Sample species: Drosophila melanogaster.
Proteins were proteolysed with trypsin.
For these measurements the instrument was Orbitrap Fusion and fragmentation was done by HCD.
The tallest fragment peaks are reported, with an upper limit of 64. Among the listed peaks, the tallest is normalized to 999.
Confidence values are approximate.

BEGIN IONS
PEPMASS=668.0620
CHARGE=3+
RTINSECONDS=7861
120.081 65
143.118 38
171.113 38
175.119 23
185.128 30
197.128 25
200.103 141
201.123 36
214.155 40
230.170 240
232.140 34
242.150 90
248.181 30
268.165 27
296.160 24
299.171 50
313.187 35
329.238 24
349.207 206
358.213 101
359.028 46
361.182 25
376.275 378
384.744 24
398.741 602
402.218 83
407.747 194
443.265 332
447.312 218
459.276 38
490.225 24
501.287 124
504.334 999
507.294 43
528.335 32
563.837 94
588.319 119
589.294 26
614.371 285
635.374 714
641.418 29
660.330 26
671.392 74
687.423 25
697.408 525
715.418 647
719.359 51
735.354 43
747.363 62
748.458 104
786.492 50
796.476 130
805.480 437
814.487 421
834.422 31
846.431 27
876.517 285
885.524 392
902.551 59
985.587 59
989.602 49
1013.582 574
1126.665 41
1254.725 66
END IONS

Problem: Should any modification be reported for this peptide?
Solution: Yes, list a TMT 6/10/11-plex tag on the N-terminus and a TMT 6/10/11-plex tag on K16.

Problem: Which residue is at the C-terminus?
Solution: K, lysine.

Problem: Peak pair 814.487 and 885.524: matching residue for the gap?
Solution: The gap comes to 71.037. The residue that fits is alanine (A), residue mass 71.037.

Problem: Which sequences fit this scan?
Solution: [+229.1629]-GDVLTVAQIAGIMGAK[+229.1629]
Estimated probability: 0.99

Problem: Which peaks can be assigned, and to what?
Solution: 504.33 (y(3)+); 635.37 (y(4)+); 715.42 (b(5)+); 1013.58 (b(8)+); 697.41 (b(5)-H2O+); 805.48 (y(6)+); 814.49 (b(6)+); 885.52 (b(7)+); 376.28 (y(1)+); 614.37 (b(4)+); 876.52 (y(7)+); 230.17 (cleaved tag); 447.31 (y(2)+); 200.10 (int. AQ); 796.48 (b(6)-H2O+); 501.29 (b(3)+); 748.46 (y(5)+); 242.15 (int. QI); 402.22 (b(2)+); 1254.73 (b(11)+); 985.59 (a(8)+); 786.49 (a(6)+); 299.17 (int. VAQ); 989.60 (y(8)+); 1126.67 (b(9)+); 214.16 (int. QI-CO); 143.12 (int. VA-CO); 171.11 (int. VA); 201.12 (int. TV); 313.19 (int. AQI); 185.13 (int. IA); 687.42 (a(5)+)

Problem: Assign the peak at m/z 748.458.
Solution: The peak at m/z 748.458 belongs to y(5)+, i.e. the last 5 residues (IMGAK), charge 1+.

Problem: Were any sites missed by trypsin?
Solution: No missed cleavages.

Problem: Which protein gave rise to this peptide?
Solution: Molybdenum cofactor biosynthesis protein 1 (Mocs1, Q8IQF1), residues 449 to 464.